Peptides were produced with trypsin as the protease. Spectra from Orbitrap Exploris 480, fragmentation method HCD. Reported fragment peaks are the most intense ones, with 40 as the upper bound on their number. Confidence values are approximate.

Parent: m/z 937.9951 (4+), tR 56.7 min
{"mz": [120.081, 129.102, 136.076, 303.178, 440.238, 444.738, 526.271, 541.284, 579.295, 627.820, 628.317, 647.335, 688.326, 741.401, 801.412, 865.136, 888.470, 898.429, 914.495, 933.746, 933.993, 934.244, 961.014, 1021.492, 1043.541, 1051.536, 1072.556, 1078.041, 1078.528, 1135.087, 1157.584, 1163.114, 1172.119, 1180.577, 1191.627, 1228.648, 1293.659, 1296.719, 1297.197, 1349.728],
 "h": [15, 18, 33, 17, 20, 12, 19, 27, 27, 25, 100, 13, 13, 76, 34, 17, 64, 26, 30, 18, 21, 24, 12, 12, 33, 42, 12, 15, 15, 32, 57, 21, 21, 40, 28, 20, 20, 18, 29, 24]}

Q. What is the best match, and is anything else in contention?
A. KSTAGGGEIIENPILSNFKEGLSILEYFISTHGAR (99%)

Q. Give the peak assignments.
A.
* 628.317 = y(6)
* 741.401 = y(7)
* 888.470 = y(8)
* 1157.584 = b(12)
* 1051.536 = y(9)
* 1180.577 = y(10)
* 801.412 = b(9)
* 1043.541 = b(11)
* 136.076 = imm(Y)
* 1135.087 = y(20)(2+)
* 914.495 = b(10)
* 1191.627 = y(21)(2+)
* 579.295 = b(12)(2+)
* 541.284 = y(5)
* 627.820 = b(13)(2+)
* 934.244 = parent-NH3(4+) iso2
* 1349.728 = b(26)(2+)
* 933.993 = parent-NH3(4+) iso1
* 1172.119 = b(23)(2+)
* 1163.114 = b(23)-H2O(2+)
* 440.238 = y(4)
* 1293.659 = y(11)
* 1228.648 = b(24)(2+)
* 526.271 = y(9)(2+)
* 933.746 = parent-NH3(4+)
* 303.178 = y(3)
* 120.081 = imm(F)
* 647.335 = y(11)(2+)
* 688.326 = b(8)
* 444.738 = y(8)(2+)
* 961.014 = y(17)(2+)

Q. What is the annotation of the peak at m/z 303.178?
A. Peak at m/z 303.178, assigned y(3): the last 3 residues (GAR), charge 1+.

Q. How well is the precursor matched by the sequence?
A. Compared with the calculated m/z (937.9941), the error amounts to +1.1 ppm.